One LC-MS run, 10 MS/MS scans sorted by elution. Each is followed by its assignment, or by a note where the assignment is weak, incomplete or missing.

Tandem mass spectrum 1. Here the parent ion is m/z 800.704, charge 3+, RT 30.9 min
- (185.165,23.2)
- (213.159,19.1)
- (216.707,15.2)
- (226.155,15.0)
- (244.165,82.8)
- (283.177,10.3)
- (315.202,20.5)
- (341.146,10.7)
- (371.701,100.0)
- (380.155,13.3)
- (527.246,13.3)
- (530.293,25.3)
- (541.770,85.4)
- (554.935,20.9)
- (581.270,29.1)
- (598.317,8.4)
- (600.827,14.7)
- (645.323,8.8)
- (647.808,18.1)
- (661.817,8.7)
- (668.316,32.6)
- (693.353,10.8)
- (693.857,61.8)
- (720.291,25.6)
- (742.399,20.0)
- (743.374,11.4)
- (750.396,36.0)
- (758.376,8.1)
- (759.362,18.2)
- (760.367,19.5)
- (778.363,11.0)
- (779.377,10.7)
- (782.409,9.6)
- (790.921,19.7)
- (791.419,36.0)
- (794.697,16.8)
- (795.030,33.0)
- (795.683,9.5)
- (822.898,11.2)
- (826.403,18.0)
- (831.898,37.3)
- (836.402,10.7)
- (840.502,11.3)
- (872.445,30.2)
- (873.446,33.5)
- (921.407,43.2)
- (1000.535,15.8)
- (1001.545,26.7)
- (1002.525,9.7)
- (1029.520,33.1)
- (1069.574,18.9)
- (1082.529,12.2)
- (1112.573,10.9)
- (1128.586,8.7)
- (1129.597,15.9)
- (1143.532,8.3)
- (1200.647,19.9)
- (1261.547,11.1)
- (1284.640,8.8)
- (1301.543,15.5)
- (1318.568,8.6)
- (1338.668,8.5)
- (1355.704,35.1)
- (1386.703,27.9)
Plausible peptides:
1. QPGDPGADPRDPDPGADPGDRAAR [tentative, 60%]
Fragment ions: y7 (742.399); y7++ (371.701); y11 (1082.529); y11++ (541.770); y13++ (647.808); y16++ (831.898); b13 (1318.568); y16-H2O++ (822.898); b4-H2O (380.155); b8-H2O (720.291); b13-NH3 (1301.543); prec-H2O+++ (794.697); prec-NH3+++ (795.030); internal DPGA (341.146); internal PRDPD (581.270)

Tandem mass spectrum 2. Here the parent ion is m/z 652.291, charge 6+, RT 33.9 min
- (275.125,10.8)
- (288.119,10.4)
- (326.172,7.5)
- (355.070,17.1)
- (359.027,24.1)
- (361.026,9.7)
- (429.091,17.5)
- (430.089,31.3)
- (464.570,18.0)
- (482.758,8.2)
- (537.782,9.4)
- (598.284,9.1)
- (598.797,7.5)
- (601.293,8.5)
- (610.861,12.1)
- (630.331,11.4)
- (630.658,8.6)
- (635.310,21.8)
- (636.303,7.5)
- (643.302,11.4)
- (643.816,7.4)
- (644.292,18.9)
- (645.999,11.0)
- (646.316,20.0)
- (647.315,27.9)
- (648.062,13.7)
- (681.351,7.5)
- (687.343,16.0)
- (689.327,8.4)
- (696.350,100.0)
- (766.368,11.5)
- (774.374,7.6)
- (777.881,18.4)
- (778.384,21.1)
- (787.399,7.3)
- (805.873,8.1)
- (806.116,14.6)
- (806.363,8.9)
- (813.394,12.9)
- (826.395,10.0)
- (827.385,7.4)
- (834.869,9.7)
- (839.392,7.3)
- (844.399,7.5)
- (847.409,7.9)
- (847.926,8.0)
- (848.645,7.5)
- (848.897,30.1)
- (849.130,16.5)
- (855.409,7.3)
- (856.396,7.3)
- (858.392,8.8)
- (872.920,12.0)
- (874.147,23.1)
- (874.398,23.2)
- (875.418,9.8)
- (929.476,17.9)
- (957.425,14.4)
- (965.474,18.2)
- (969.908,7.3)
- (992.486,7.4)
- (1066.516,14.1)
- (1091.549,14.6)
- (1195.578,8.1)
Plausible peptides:
1. SAEETGDARPETAMDHEHM[+15.9949]TAAYPVEHSQLETHSK [speculative, 30%]
2. SAEETGDARPETAM[+15.9949]DHEHMTAAYPVEHSQLETHSK [speculative, 30%]
Positional isomers that this scan does not fully resolve.
Fragment ions, taking the likeliest candidate: y5 (601.293); y8 (929.476); y9 (1066.516); y10 (1195.578); y10++ (598.284); y12++ (696.350); y12+++ (464.570); y13++ (777.881); y14++ (813.394); b3 (288.119); y12-H2O++ (687.343); internal PVE (326.172); y13++ isotope (778.384)

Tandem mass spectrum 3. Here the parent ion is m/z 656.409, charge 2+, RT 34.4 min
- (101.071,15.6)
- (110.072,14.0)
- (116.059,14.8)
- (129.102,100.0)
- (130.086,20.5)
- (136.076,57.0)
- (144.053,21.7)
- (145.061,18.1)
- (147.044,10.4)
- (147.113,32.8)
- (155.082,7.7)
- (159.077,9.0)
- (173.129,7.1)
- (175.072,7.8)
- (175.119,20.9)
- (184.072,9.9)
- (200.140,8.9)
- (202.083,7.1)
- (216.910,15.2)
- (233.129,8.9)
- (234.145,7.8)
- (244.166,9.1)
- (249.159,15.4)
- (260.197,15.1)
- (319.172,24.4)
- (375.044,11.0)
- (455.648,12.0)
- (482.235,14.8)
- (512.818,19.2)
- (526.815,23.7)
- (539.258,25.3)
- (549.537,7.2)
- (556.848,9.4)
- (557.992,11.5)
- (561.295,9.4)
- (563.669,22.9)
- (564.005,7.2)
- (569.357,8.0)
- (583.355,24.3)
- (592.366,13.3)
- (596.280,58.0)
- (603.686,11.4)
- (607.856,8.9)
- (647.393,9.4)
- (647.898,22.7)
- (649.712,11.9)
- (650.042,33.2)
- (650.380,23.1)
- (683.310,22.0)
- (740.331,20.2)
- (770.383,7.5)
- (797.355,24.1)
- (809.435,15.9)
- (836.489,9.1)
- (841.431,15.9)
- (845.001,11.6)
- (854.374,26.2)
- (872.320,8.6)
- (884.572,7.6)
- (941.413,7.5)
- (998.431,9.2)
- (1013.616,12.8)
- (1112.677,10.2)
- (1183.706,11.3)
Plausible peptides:
1. KAVEQIRNILK [firm, 99%]
Fragment ions: y1 (147.113); y2 (260.197); y7 (884.572); y8 (1013.616); y9 (1112.677); y9++ (556.848); y10 (1183.706); y10++ (592.366); b2 (200.140); b9++ (526.815); b10++ (583.355); y1-H2O (129.102); y1-NH3 (130.086); prec-H2O++ (647.393); prec-NH3++ (647.898); imm Q (101.071)

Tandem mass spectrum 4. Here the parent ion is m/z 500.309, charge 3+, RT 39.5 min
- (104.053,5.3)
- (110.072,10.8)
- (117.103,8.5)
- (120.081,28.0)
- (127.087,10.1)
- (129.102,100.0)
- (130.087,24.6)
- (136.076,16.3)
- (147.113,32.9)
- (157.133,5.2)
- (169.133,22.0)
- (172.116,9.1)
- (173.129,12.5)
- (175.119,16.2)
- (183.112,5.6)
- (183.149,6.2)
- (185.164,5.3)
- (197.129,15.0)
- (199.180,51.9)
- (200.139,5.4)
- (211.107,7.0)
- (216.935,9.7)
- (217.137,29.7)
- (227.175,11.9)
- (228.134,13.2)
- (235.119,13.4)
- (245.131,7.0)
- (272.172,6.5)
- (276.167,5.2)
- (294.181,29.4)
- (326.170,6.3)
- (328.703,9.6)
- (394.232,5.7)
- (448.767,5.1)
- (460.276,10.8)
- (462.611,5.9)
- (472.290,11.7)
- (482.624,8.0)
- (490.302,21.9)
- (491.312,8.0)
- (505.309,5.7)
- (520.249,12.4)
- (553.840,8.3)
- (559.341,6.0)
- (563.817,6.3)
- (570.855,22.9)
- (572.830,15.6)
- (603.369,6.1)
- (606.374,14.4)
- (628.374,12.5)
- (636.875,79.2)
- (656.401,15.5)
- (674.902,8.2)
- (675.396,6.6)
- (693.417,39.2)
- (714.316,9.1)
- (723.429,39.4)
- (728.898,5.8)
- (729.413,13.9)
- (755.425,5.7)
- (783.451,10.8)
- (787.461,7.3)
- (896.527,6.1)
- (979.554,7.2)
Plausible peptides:
1. LLKERQQLPVFK [firm, 99%]
Fragment ions: y1 (147.113); y2 (294.181); y3++ (197.129); y4 (490.302); y9++ (572.830); y10++ (636.875); y11++ (693.417); y11+++ (462.611); b2 (227.175); b7 (896.527); b7++ (448.767); b8++ (505.309); b9++ (553.840); b10++ (603.369); y1-H2O (129.102); y1-NH3 (130.087); y4-H2O (472.290); y9-H2O++ (563.817); b3-H2O++ (169.133); a2 (199.180); imm F (120.081)

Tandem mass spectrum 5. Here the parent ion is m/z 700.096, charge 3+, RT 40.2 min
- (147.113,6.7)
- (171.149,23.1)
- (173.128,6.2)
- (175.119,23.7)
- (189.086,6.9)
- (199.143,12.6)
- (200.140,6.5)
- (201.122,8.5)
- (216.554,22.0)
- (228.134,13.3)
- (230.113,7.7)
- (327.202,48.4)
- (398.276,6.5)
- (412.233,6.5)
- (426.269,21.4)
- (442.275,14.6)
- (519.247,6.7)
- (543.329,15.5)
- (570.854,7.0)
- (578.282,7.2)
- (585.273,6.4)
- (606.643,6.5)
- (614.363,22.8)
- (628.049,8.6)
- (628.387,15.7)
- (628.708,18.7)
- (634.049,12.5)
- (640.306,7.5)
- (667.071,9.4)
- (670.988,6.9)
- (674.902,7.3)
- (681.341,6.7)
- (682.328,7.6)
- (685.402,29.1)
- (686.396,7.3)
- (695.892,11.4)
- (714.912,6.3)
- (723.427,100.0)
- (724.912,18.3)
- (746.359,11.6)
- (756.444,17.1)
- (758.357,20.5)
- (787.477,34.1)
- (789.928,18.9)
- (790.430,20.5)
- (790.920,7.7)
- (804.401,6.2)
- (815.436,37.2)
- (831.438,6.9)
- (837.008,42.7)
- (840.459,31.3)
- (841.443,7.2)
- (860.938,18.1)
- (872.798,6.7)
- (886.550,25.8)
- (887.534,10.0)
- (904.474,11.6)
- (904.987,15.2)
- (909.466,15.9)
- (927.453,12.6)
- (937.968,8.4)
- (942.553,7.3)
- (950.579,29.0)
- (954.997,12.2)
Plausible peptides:
1. VVQVVKPHAPLIKFPNRR [firm, 99%]
Fragment ions: y1 (175.119); y9++ (570.854); y11++ (674.902); y12++ (723.427); y13++ (787.477); y14++ (837.008); y15++ (886.550); y16++ (950.579); y16+++ (634.049); y17+++ (667.071); b2 (199.143); b3 (327.202); b4 (426.269); y12-NH3++ (714.912); a2 (171.149); a4 (398.276)

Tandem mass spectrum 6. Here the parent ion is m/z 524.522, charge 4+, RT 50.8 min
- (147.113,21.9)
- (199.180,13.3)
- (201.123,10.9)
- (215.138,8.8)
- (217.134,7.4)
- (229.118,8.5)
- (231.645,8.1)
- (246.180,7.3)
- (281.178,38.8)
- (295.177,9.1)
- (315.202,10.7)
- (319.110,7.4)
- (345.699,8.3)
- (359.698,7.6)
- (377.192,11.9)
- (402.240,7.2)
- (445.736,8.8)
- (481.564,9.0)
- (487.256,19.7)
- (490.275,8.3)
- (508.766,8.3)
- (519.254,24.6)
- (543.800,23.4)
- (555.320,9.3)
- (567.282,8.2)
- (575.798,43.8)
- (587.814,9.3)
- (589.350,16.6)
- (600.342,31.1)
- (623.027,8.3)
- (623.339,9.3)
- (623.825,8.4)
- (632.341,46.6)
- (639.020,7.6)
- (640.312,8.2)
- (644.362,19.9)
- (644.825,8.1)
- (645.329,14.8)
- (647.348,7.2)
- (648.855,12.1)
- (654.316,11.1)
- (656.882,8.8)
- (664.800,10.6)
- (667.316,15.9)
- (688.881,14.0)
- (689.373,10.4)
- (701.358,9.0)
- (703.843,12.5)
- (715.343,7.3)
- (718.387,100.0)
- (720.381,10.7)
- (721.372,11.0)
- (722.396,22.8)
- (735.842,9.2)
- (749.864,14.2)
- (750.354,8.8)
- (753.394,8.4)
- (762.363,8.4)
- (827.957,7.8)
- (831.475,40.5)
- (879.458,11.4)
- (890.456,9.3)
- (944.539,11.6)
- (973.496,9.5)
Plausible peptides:
1. FYRAEVEALHSSGMTAVVK [good, 90%]
Fragment ions: y1 (147.113); y2 (246.180); y9 (879.458); y10++ (508.766); b5 (667.316); b13-H2O++ (715.343)

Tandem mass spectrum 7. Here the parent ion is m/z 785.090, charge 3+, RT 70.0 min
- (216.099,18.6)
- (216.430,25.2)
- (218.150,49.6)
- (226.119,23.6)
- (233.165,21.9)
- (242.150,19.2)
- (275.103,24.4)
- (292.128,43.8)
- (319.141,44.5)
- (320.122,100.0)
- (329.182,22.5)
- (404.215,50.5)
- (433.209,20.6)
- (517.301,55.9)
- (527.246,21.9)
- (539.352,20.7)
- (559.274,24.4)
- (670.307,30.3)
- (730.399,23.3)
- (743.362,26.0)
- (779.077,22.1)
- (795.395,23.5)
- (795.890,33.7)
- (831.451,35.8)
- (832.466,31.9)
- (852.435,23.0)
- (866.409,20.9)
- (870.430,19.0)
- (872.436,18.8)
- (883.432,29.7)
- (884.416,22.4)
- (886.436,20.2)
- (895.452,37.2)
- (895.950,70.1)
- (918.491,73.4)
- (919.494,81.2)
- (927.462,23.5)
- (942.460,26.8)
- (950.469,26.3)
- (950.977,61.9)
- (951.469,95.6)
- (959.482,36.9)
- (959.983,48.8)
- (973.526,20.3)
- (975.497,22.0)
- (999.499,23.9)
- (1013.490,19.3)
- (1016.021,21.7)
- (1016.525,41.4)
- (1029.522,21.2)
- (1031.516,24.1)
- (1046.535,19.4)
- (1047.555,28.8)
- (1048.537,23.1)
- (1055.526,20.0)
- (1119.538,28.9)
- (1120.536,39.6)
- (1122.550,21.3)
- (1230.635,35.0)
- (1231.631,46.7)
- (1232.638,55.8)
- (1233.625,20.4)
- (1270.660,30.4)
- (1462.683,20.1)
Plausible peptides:
1. QMLGERLFPLIQAM[+15.9949]HPSLAGK [tentative, 60%]
Fragment ions: y9 (927.462); y10 (1055.526); b8 (975.497); b18-NH3++ (1031.516); prec-H2O+++ (779.077)

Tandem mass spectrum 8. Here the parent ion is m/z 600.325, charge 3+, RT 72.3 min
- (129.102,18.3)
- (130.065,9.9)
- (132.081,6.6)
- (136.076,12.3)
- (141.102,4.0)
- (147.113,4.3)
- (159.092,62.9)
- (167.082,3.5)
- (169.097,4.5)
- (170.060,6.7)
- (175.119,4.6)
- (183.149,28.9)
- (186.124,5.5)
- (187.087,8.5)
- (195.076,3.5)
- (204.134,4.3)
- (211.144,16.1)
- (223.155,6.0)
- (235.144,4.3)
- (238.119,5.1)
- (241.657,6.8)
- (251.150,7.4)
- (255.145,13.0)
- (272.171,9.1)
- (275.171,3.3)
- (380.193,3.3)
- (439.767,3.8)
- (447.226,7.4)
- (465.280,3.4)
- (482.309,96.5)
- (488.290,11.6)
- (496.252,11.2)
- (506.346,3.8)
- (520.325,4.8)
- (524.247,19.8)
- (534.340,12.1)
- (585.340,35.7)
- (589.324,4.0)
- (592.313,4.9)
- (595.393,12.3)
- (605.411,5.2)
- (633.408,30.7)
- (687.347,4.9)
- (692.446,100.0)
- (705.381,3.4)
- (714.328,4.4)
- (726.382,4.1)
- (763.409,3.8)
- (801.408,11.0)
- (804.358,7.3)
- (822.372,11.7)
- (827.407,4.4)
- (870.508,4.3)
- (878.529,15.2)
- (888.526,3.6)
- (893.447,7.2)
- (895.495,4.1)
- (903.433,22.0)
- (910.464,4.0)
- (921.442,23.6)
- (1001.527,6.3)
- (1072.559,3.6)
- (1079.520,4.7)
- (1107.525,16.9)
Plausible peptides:
1. GSELHPNSVWPLPLPR [firm, 99%]
Fragment ions: y1 (175.119); y2 (272.171); y4 (482.309); y4++ (241.657); y5 (595.393); y6 (692.446); y7 (878.529); y7++ (439.767); b5 (524.247); b8 (822.372); b9 (921.442); b10 (1107.525); y2-NH3 (255.145); y4-NH3 (465.280); b8-H2O (804.358); b9-H2O (903.433); a5 (496.252); a9 (893.447); internal PL-CO (183.149); internal PL (211.144); internal LH-CO (223.155); internal LH (251.150); internal ELH (380.193); imm W (159.092)

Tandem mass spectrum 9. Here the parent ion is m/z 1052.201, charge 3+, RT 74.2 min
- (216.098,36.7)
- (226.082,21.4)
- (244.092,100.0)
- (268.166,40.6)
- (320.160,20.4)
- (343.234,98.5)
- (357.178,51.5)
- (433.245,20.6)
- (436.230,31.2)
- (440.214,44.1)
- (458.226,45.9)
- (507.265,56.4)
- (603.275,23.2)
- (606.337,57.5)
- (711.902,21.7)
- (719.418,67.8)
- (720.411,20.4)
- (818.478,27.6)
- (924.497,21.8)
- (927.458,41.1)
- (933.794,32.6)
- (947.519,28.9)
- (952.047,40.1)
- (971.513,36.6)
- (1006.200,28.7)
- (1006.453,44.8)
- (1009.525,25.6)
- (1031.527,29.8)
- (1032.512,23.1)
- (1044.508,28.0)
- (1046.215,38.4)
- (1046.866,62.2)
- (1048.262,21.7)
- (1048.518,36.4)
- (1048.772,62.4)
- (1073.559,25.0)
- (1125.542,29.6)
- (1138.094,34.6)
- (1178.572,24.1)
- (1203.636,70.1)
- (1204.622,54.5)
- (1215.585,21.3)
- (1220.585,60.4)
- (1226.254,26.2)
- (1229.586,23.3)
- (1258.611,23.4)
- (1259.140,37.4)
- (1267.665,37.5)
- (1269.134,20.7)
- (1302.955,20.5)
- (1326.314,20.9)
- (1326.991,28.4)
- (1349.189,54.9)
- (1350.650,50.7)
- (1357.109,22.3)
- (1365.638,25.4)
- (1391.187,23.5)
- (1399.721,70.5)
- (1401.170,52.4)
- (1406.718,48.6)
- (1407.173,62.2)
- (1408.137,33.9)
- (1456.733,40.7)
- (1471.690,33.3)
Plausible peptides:
1. NELTYQMEQDHNLQSVLQERELLPVK [good, 90%]
Fragment ions: y3 (343.234); y16++ (952.047); y19++ (1138.094); y20++ (1203.636); y21++ (1267.665); y22++ (1349.189); y23++ (1399.721); b2 (244.092); b3 (357.178); b4 (458.226); y21-NH3++ (1259.140); y23-NH3++ (1391.187); b2-H2O (226.082); b4-H2O (440.214); b5-H2O (603.275); b20-NH3++ (1220.585); a2 (216.098); prec-H2O+++ (1046.215)

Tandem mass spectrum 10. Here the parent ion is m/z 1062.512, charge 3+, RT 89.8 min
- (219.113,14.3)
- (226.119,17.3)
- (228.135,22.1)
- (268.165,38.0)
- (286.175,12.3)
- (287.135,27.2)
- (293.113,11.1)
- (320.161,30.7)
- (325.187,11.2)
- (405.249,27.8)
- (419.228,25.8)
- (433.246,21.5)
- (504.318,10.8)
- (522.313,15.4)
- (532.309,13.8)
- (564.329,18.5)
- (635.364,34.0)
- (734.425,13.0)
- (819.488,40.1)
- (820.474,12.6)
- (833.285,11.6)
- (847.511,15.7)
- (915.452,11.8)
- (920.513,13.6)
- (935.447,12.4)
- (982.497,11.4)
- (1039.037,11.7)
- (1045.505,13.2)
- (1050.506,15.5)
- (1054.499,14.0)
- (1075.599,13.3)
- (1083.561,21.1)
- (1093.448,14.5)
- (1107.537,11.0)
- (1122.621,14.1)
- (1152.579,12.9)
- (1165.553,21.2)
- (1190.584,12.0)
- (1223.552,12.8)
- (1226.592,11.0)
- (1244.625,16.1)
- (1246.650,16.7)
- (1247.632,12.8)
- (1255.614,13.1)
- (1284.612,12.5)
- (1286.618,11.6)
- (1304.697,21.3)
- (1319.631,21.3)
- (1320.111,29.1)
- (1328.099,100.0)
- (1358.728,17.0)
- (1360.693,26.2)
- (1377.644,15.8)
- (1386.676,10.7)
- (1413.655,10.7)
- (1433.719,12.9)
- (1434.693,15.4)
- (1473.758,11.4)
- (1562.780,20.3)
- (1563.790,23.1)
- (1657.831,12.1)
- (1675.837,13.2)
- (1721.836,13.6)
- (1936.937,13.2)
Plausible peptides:
1. SQAFLEMASEEAAVTM[+15.9949]INYYTPVTPHLR [fair, 65%]
2. SQAFLEM[+15.9949]ASEEAAVTMINYYTPVTPHLR [speculative, 25%]
Positional isomers that this scan does not fully resolve.
Fragment ions, taking the likeliest candidate: y4 (522.313); y7 (819.488); y8 (920.513); y10 (1246.650); y11 (1360.693); y12 (1473.758); y14 (1721.836); y22++ (1255.614); y23++ (1320.111); b3 (287.135)

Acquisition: The sample under study is from Mus musculus. The sample: strain: NRAS-mutated mouse melanoma cells; material: cultured melanoma cells; medium: HAM F-12 with 10% fetal bovine serum; extract: anti-ARAF immunoprecipitation, on-bead tryptic digest. The enzyme used for digestion was trypsin. Acquisition: HCD on Q Exactive HF-X.